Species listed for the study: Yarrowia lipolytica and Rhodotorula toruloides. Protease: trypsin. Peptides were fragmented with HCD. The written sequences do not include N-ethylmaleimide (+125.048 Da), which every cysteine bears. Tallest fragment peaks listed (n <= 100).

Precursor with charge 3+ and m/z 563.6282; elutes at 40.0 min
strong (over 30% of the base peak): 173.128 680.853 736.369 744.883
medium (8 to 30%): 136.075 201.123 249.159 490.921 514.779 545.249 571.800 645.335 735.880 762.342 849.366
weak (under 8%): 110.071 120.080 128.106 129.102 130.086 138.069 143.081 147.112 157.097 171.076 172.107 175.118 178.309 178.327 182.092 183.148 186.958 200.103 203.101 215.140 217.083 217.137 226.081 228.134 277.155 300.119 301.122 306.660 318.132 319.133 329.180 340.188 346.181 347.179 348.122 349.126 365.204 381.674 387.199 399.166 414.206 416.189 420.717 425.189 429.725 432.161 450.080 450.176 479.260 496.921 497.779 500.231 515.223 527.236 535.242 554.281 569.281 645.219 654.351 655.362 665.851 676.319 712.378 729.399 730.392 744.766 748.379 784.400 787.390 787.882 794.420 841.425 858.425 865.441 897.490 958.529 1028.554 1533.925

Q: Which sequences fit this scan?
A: TVQAFNAVEPAETRR, 99%

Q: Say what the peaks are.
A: F immonium (120.080) | internal QA-CO (172.107) | a2 (173.128) | y1 (175.118) | internal QA (200.103) | b2 (201.123) | internal VQ (228.134) | b3 (329.180) | y6++ (365.204) | internal ETR (387.199) | y7-H2O++ (420.717) | y7++ (429.725) | y8++ (479.260) | y13+++ (496.921) | y9++ (514.779) | y10++ (571.800) | y11++ (645.335) | y12++ (680.853) | y6-NH3 (712.378) | y6 (729.399) | y13-H2O++ (735.880) | y13-NH3++ (736.369) | y13++ (744.883) | y14++ (794.420) | y7-NH3 (841.425) | y9 (1028.554)